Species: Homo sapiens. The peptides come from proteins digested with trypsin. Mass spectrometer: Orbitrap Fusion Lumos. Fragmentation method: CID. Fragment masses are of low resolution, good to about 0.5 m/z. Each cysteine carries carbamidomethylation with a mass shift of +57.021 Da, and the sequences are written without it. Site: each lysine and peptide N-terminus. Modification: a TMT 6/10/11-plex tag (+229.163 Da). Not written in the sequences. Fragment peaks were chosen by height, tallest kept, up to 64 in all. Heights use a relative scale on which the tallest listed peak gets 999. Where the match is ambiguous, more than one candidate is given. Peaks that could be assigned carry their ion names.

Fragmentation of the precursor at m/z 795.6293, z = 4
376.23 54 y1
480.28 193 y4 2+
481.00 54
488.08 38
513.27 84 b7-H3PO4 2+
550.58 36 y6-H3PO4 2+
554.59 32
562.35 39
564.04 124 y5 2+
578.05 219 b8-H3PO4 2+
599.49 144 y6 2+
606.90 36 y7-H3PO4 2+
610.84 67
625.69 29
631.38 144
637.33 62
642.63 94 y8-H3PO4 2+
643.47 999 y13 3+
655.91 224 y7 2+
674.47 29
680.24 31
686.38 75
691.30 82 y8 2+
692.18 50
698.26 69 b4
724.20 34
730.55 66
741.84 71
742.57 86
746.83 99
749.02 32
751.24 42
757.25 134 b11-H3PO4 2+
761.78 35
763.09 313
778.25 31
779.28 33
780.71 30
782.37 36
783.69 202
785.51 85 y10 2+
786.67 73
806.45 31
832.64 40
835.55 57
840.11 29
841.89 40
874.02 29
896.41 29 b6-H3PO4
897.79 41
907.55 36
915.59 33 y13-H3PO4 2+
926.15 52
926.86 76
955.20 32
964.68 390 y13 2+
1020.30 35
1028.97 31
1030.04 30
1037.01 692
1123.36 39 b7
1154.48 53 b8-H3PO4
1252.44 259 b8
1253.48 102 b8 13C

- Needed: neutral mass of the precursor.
  Take the m/z, subtract 1.00728, multiply what remains by 4, and you get 3178.488 Da.

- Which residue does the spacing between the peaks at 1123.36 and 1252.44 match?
  The gap is 129.08, which matches glutamate (E), residue mass 129.04.

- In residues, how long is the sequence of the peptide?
  21 amino acid residues.

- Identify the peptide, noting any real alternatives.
  EEPLS[Phospho]EEEPCTSTAIAS[Phospho]PEKK
Estimated probability: 99%